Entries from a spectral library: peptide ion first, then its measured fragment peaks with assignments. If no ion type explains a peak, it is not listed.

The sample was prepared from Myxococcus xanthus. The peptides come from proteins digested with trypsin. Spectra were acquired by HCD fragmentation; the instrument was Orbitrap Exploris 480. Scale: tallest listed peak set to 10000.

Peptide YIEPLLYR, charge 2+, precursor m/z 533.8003
277.155|3083 <b2>
321.156|224 <y2-NH3>
324.228|207 <internal PLL>
331.206|999 <y5(2+)>
338.182|1218 <y2>
406.199|423 <b3>
451.266|1000 <y3>
564.350|656 <y4>
644.378|392 <y5-NH3>
661.403|10000 <y5>
772.435|1277 <y6-H2O>
790.445|8843 <y6>
903.529|896 <y7>
ID confidence: firm

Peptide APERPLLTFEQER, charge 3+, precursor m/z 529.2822
354.671|1485 <y5(2+)>
389.236|2240 <b7(2+)>
432.219|5364 <y3>
454.242|1517 <b4>
505.605|3799 <y12(3+)>
561.259|8435 <y4>
593.341|1668 <internal PERPL>
664.381|4496 <b6>
700.369|2679 <y11-H2O(2+)>
706.427|2219 <internal PERPLL>
708.329|10000 <y5>
709.367|7521 <y11(2+)>
757.904|7113 <y12(2+)>
777.457|3741 <b7>
809.382|7824 <y6>
878.504|1891 <b8>
ID confidence: firm